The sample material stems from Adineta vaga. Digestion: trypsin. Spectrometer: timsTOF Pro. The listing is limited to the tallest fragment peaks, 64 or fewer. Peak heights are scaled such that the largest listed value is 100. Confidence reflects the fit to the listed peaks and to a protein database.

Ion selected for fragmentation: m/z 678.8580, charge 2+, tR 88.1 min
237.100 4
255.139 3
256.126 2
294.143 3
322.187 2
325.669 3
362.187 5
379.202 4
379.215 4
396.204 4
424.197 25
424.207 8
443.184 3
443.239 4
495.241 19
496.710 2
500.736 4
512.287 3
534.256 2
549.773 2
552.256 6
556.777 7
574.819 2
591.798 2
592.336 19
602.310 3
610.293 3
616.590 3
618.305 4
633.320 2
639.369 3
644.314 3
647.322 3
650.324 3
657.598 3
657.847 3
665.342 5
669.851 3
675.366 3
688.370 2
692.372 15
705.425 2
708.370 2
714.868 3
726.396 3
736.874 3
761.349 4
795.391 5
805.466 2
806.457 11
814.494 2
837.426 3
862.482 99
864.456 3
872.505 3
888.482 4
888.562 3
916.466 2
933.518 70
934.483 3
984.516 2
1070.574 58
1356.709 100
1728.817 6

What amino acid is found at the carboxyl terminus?
R (arginine).

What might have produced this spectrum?
[+42.0106]-MLHAGIEALFGR
P(correct): 0.99
Other contenders: none in contention

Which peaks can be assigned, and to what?
322.187 [internal-LHA], 362.187 [y3-17], 379.215 [y3], 396.204 [a3], 424.197 [b3], 424.207 [b8-18^2+], 495.241 [b4], 534.256 [b5-18], 552.256 [b5], 591.798 [b11^2+], 592.336 [y11^2+], 647.322 [b6-18], 665.342 [b6], 669.851 [prec-18^2+], 692.372 [y6], 805.466 [y7], 862.482 [y8], 933.518 [y9], 1070.574 [y10], 1356.709 [prec]

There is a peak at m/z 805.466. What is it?
What appears at m/z 805.466 is y7, namely the last 7 residues (IEALFGR), charge 1+.